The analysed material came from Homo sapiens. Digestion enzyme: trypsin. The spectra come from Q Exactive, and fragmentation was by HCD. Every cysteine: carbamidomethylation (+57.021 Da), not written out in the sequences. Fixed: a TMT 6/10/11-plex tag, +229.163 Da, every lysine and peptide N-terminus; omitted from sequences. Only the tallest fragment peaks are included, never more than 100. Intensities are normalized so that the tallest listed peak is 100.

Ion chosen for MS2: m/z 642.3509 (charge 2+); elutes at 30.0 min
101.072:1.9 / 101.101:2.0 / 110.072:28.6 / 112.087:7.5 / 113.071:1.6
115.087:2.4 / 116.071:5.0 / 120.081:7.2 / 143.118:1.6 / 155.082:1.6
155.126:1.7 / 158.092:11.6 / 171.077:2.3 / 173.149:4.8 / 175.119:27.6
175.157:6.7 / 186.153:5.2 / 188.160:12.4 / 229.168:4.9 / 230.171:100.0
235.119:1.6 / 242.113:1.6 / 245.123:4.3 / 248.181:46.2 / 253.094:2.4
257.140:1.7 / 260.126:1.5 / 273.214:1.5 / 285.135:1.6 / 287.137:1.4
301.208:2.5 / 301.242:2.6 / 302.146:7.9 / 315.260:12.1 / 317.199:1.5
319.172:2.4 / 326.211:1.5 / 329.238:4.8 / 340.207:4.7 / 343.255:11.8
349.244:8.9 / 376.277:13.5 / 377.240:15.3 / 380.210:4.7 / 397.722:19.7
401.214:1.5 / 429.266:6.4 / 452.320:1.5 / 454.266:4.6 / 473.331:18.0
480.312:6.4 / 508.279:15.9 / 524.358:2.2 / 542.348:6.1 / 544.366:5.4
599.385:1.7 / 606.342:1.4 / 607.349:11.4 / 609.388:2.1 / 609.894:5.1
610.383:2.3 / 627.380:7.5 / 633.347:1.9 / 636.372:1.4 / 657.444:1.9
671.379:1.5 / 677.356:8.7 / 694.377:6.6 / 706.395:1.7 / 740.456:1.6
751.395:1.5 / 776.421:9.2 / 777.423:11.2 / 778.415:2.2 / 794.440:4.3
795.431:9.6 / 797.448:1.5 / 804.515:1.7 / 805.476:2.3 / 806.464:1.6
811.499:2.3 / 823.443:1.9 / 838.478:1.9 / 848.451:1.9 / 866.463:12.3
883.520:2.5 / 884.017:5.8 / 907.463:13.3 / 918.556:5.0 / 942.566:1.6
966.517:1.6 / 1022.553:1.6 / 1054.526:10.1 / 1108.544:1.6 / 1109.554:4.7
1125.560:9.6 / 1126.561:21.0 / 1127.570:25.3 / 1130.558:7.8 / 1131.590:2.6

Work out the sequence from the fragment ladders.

The neutral mass calculated from the precursor m/z 642.3509 and charge 2+ is 1282.687 Da.

From the C-terminus, the y series, with water plus one proton (19.018) as its origin:
y1 175.119: +156.101 = R
y3 319.172: +144.053 = a gap that could be G + S
y? 677.356: +358.184 = a gap of unknown composition
y? 776.421: +99.065 = V
y? 907.463: +131.042 = M
Last y ion to MH+: 376.23 = F with the terminal +229.16

From the N-terminus, the b series, with one proton (1.007) as its origin:
b1 377.240: +376.233 = F with the terminal +229.16
b2 508.279: +131.039 = M
b3 607.349: +99.070 = V
b4 694.377: +87.028 = S
b5 795.431: +101.054 = T
b6 866.463: +71.032 = A
b? 1022.553: +156.090 = a gap that could be R, or G + V
MH+ minus water minus the last b ion: 243.13 = a gap that could be R + S

b 866.463 plus y 319.172 differs from the neutral mass plus two protons by 99.07 = V
b 1022.553 plus y 319.172 differs from the neutral mass plus two protons by 57.02 = G
b 1022.553 plus y 175.119 differs from the neutral mass plus two protons by 87.03 = S

The spectrum is assigned to FMVSTAVGSR, calculated mass 1282.691 Da.

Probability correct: 0.99
Assigned peaks: immonium R-17 (112.087), immonium F (120.081), y1-17 (158.092), y1 (175.119), intact tag (230.171), int(STA-18) (242.113), y2-17 (245.123), int(STA) (260.126), y3-17 (302.146), y3 (319.172), a1 (349.244), b1 (377.240), y4-17 (401.214), b2 (508.279), b3 (607.349), parent-18^2 (633.347), y7 (677.356), b4 (694.377), y8 (776.421), b5-18 (777.423), b5 (795.431), b6-18 (848.451), b6 (866.463), y9 (907.463), b8 (1022.553)